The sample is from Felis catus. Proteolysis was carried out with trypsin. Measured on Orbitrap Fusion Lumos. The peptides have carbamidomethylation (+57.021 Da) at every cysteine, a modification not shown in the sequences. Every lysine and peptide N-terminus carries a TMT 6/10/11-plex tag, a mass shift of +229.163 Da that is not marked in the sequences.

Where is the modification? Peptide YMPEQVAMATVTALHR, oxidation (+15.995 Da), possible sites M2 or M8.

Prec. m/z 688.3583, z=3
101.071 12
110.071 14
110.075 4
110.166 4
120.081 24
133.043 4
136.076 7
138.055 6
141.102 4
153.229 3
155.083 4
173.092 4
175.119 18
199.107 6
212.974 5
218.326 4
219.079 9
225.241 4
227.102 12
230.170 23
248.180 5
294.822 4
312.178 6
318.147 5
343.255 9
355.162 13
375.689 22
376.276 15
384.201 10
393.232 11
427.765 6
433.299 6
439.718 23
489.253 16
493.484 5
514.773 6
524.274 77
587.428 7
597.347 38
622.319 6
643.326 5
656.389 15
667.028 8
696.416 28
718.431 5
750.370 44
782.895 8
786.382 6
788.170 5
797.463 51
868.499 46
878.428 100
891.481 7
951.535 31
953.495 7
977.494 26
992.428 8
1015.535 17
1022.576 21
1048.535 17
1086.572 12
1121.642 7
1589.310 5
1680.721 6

Looking at b_2 at 524.274, b_4 at 750.370 and b_5 at 878.428, the match is with M8, not with M2. The location is M8: YMPEQVAM(+15.99)ATVTALHR.

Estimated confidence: 99%
What each peak is: 878.43: b_5, 524.27: b_2, 797.46: y_7, 868.50: y_8, 750.37: b_4, 597.35: y_5, 951.54: y_9-CH4SO, 696.42: y_6, 977.49: b_6, 230.17: tag ion, 1022.58: y_10-CH4SO, 175.12: y_1, 1015.54: y_9, 1048.54: b_7, 110.07: imm(H), 355.16: int(PEQ), 1086.57: y_10, 227.10: int(PE), 101.07: imm(Q), 393.23: b_1, 219.08: int(AM(+15.99)), 667.03: precursor-CH4SO+++, 1121.64: y_11-CH4SO, 136.08: imm(Y), 312.18: y_2, 199.11: int(PE-CO), 318.15: int(VAM(+15.99)), 155.08: int(AT-H2O), 173.09: int(AT)